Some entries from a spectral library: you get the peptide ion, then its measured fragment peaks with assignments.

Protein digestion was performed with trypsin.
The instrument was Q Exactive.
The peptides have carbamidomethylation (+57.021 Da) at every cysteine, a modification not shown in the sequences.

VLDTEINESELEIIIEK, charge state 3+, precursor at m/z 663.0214
(2163.083, 15%),
(1730.822, 33%),
(1544.434, 10%),
(1519.717, 21%),
(1491.727, 55%),
(1406.631, 11%),
(1378.644, 16%),
(1112.493, 10%),
(1073.606, 52%) y9,
(986.575, 46%) y8,
(914.450, 18%) b8,
(908.958, 18%),
(875.443, 9%),
(857.534, 97%) y7,
(804.423, 14%),
(744.450, 100%) y6,
(703.367, 25%),
(702.295, 15%),
(671.362, 20%) b6,
(653.350, 12%) b6-H2O,
(615.408, 100%) y5,
(604.306, 42%),
(572.293, 34%),
(558.276, 52%) b5,
(540.267, 29%) b5-H2O,
(515.295, 18%),
(502.324, 87%) y4,
(485.260, 20%) ELEI internal,
(469.302, 37%) LEII internal,
(459.208, 49%) LDTE internal,
(441.198, 32%),
(427.183, 9%),
(423.187, 11%),
(389.240, 86%) y3,
(372.177, 12%) ELE internal,
(356.218, 61%) LEI internal,
(346.125, 34%) DTE internal,
(338.207, 14%) LEI-H2O internal,
(330.167, 15%) LDT internal,
(328.187, 16%) b3,
(328.114, 40%) DTE-H2O internal,
(313.115, 11%),
(312.156, 14%) LDT-H2O internal,
(303.214, 26%),
(276.155, 42%) y2,
(258.145, 49%) y2-H2O,
(244.093, 32%) NE internal,
(243.134, 67%) EI internal,
(231.098, 36%) TE internal,
(228.134, 16%) IN internal,
(227.176, 24%) II internal,
(226.083, 18%) NE-H2O internal,
(217.082, 36%) DT internal,
(215.139, 46%) EI-CO internal,
(213.160, 33%) b2,
(203.103, 22%) TE-CO internal,
(199.181, 24%) II-CO internal,
(199.072, 44%) DT-H2O internal,
(197.129, 20%),
(189.087, 12%) DT-CO internal,
(185.165, 89%) a2,
(175.119, 23%),
(171.077, 10%),
(147.113, 35%) y1
Certainty: 0.99

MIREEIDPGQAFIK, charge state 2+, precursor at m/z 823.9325
(1646.851, 39%) precursor,
(1500.750, 2%) b13,
(1472.751, 5%) a13,
(1387.672, 10%) b12,
(1359.665, 10%),
(1292.661, 1%),
(1240.597, 24%) b11,
(1212.601, 6%) a11,
(1169.561, 12%) b10,
(1058.529, 6%),
(1041.506, 7%) b9,
(887.430, 100%) b7,
(869.416, 3%) b7-H2O,
(815.441, 4%),
(772.404, 7%) b6,
(760.436, 23%) y7,
(659.319, 4%) b5,
(621.305, 1%),
(614.331, 1%) PGQAFI internal,
(586.333, 1%),
(565.333, 2%),
(501.246, 3%) PGQAF internal,
(478.304, 3%) y4,
(473.249, 1%),
(452.251, 4%),
(429.197, 6%),
(407.265, 3%) y3,
(401.234, 3%) b3,
(398.167, 1%) DPGQ internal,
(372.177, 2%) EEI internal,
(354.178, 4%) PGQA internal,
(344.181, 1%),
(283.140, 9%) PGQ internal,
(260.197, 4%) y2,
(248.161, 1%),
(217.138, 1%) a2,
(199.967, 3%),
(172.108, 4%),
(147.113, 8%) y1,
(136.076, 1%),
(130.087, 5%) y1-NH3,
(129.103, 8%) y1-H2O,
(120.079, 10%) F immonium
Certainty: 0.99

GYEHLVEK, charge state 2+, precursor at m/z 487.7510
(973.547, 88%),
(917.478, 11%) y7,
(817.448, 6%),
(754.410, 22%) y6,
(747.561, 6%),
(736.403, 18%) y6-H2O,
(699.345, 17%) b6,
(686.345, 21%),
(671.354, 11%) a6,
(661.371, 5%),
(658.354, 8%),
(625.368, 38%) y5,
(608.307, 5%),
(600.277, 28%) b5,
(572.283, 21%) a5,
(570.359, 5%),
(521.394, 18%),
(479.262, 22%) EHLV internal,
(478.762, 7%),
(470.226, 7%),
(461.250, 5%),
(459.202, 11%),
(453.343, 18%),
(397.334, 9%),
(391.182, 10%),
(380.193, 30%) EHL internal,
(375.224, 20%) y3,
(362.182, 13%) EHL-H2O internal,
(350.218, 7%) HLV internal,
(342.130, 13%),
(332.209, 8%),
(315.178, 4%),
(288.203, 19%),
(276.155, 38%) y2,
(267.109, 23%) EH internal,
(260.197, 14%),
(258.145, 46%) y2-H2O,
(251.150, 16%) HL internal,
(249.098, 11%) EH-H2O internal,
(240.134, 14%),
(228.179, 12%),
(223.155, 7%) HL-CO internal,
(221.104, 5%),
(221.093, 14%) b2,
(213.087, 14%),
(204.134, 4%),
(200.184, 5%),
(198.556, 7%),
(193.097, 100%) a2,
(175.119, 20%),
(159.113, 5%),
(147.113, 53%) y1,
(136.076, 50%) Y immonium,
(130.086, 38%) y1-NH3,
(129.102, 67%) y1-H2O,
(110.072, 31%) H immonium,
(102.055, 23%) E immonium,
(101.072, 5%),
(86.097, 44%) L/I immonium,
(84.081, 46%) K-NH3 immonium,
(84.045, 10%) E-H2O immonium,
(74.061, 5%),
(72.081, 23%) V immonium,
(70.065, 24%)
Certainty: 0.99

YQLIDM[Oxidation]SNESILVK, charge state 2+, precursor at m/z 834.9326
(1377.731, 16%) y12,
(1313.736, 11%) y12-CH4SO,
(1264.647, 22%) y11,
(1200.651, 15%) y11-CH4SO,
(1151.562, 41%) y10,
(1110.546, 2%),
(1087.562, 27%) y10-CH4SO,
(1070.519, 2%),
(1036.531, 5%) y9,
(972.532, 8%) y9-CH4SO,
(971.452, 2%),
(955.462, 2%),
(947.479, 2%),
(906.395, 5%),
(889.500, 12%) y8,
(889.372, 3%),
(888.386, 2%),
(842.493, 2%),
(842.391, 6%),
(824.372, 2%),
(802.464, 3%) y7,
(793.305, 2%),
(779.367, 2%),
(775.293, 2%),
(763.354, 2%),
(729.302, 2%),
(708.288, 2%),
(650.279, 2%),
(593.188, 5%),
(559.383, 7%) y5,
(513.234, 3%),
(478.162, 2%) M[Oxidation]SNE internal,
(472.350, 7%) y4,
(405.214, 28%) b3,
(376.219, 2%),
(373.206, 1%),
(359.265, 8%) y3,
(355.235, 1%) QLI internal,
(331.127, 2%) SNE internal,
(314.207, 2%) SIL internal,
(292.129, 100%) b2,
(275.102, 16%) b2-NH3,
(268.993, 2%),
(264.135, 2%) a2,
(263.069, 2%) DM[Oxidation] internal,
(258.076, 2%),
(246.182, 7%) y2,
(242.150, 2%) QL internal,
(233.096, 4%),
(229.119, 2%) ID internal,
(227.175, 2%) LI internal,
(201.123, 2%) SI internal,
(199.962, 4%),
(199.949, 2%),
(199.181, 6%) LI-CO internal,
(181.097, 34%),
(181.061, 2%),
(175.119, 2%),
(147.113, 11%) y1,
(136.076, 65%) Y immonium,
(130.086, 6%) y1-NH3,
(129.102, 6%) y1-H2O,
(120.081, 2%),
(119.049, 3%)
Certainty: 0.99

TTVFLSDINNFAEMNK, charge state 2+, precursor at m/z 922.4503
(1641.790, 3%) y14,
(1542.731, 26%) y13,
(1395.655, 39%) y12,
(1394.745, 24%),
(1378.625, 6%) y12-NH3,
(1282.574, 100%) y11,
(1265.550, 8%) y11-NH3,
(1195.542, 28%) y10,
(1178.518, 4%) y10-NH3,
(1080.515, 27%) y9,
(967.431, 40%) y8,
(950.404, 5%) y8-NH3,
(891.386, 4%),
(874.362, 4%),
(853.385, 17%) y7,
(836.365, 4%) y7-NH3,
(745.317, 5%),
(739.344, 21%) y6,
(691.306, 6%),
(674.280, 5%),
(592.276, 34%) y5,
(576.242, 5%),
(562.324, 3%) b5,
(544.315, 6%) b5-H2O,
(534.331, 4%) a5,
(527.209, 6%),
(526.303, 5%),
(521.239, 18%) y4,
(503.228, 8%) y4-H2O,
(463.220, 6%) FLSD internal,
(449.240, 10%) b4,
(447.200, 4%) NNFA internal,
(445.246, 5%),
(445.209, 4%),
(431.230, 6%) b4-H2O,
(427.235, 5%),
(421.245, 11%) a4,
(394.615, 4%),
(392.197, 17%) y3,
(376.161, 6%) NNF internal,
(348.191, 5%) TVF internal,
(332.161, 5%),
(330.182, 6%) TVF-H2O internal,
(316.151, 4%) LSD internal,
(302.171, 24%) b3,
(284.161, 72%) b3-H2O,
(261.157, 22%) y2,
(247.144, 13%) VF internal,
(244.129, 4%) y2-NH3,
(239.139, 5%),
(233.165, 13%),
(229.093, 4%) NN internal,
(226.118, 5%),
(219.149, 11%) VF-CO internal,
(203.103, 17%) b2,
(201.124, 7%) TV internal,
(185.092, 46%) b2-H2O,
(175.108, 9%) a2,
(173.128, 3%) TV-CO internal,
(157.097, 3%),
(147.113, 6%) y1,
(136.076, 5%),
(130.087, 9%) y1-NH3,
(129.101, 9%) y1-H2O
Certainty: 0.99

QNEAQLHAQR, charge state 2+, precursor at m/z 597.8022
(1193.680, 100%),
(1176.578, 13%),
(1171.698, 4%),
(1065.586, 77%),
(1043.598, 7%),
(972.302, 4%),
(952.492, 12%) y8,
(932.046, 4%),
(823.453, 18%) y7,
(752.417, 13%) y6,
(745.328, 3%),
(735.390, 4%) y6-NH3,
(704.805, 3%),
(696.352, 3%),
(624.357, 13%) y5,
(589.295, 4%) precursor-NH3++,
(580.323, 3%),
(532.797, 3%),
(511.274, 24%) y4,
(374.215, 14%) y3,
(355.125, 5%) b3-NH3,
(338.098, 3%),
(268.954, 3%),
(226.082, 5%) b2-NH3,
(225.099, 2%) b2-H2O,
(200.039, 3%),
(200.026, 11%),
(198.763, 2%),
(189.997, 3%),
(181.061, 2%),
(175.119, 8%) y1,
(151.750, 2%),
(121.984, 2%),
(119.268, 2%),
(115.026, 2%),
(110.072, 5%) H immonium,
(107.804, 2%),
(102.055, 3%) E immonium,
(101.071, 2%) a1,
(97.549, 2%),
(88.320, 2%),
(87.672, 2%),
(84.045, 4%) E-H2O immonium
Certainty: 0.99